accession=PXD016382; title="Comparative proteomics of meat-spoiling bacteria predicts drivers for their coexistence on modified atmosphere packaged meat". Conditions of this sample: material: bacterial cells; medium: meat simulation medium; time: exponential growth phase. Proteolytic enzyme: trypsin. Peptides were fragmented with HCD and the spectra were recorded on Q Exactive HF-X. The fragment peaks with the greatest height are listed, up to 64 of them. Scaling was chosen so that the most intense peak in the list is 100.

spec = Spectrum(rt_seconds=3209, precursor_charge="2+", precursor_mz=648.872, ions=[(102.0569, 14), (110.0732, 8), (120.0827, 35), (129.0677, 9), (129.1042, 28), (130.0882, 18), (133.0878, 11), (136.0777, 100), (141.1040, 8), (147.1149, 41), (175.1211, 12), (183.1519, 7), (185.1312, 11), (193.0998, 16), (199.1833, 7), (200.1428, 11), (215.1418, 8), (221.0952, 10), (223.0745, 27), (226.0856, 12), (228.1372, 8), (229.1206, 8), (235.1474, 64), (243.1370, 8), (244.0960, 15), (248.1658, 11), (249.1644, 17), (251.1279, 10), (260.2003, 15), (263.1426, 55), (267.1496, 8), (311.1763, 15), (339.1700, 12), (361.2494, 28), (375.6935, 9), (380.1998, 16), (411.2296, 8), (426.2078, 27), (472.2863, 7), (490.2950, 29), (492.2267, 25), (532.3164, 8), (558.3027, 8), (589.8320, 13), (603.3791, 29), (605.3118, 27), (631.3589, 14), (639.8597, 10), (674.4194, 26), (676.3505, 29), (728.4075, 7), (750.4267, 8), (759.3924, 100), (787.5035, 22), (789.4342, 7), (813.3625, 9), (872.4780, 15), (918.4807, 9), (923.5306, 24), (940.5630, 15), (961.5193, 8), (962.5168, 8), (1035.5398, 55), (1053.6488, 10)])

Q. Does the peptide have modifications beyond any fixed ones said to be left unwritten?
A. Yes; oxidation on H4.

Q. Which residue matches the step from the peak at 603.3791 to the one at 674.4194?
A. Spacing 71.0403 -> alanine (A), residue mass 71.0371.

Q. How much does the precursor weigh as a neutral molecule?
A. Take the m/z, subtract 1.00728, multiply what remains by 2, and you get 1295.729 Da.

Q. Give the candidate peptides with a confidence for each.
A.
1) ENLH(ox)LALETLK	high

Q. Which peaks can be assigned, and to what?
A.
| m/z | ion |
|---|---|
| 147.1149 | y1 |
| 490.2950 | y4 |
| 603.3791 | y5 |
| 676.3505 | b6-H2O |
| 361.2494 | y3 |
| 129.1042 | y1-H2O |
| 605.3118 | b5-H2O |
| 674.4194 | y6 |
| 492.2267 | b4-H2O |
| 923.5306 | y8-NH3 |
| 787.5035 | y7 |
| 130.0882 | y1-NH3 |
| 260.2003 | y2 |
| 244.0960 | b2 |
| 940.5630 | y8 |
| 102.0569 | a1 |
| 226.0856 | b2-H2O |
| 339.1700 | b3-H2O |
| 639.8597 | prec-H2O²⁺ |
| 1053.6488 | y9 |
| 918.4807 | b8-H2O |
| 110.0732 | immonium H |
| 472.2863 | y4-H2O |
| 789.4342 | b7-H2O |

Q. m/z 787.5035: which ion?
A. The signal at m/z 787.5035 corresponds to y7, namely the last 7 residues (LALETLK), charge 1+.

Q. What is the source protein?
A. Homoserine dehydrogenase (hom, A0A1D2KIY0, Brochothrix thermosphacta), residues 401 to 411.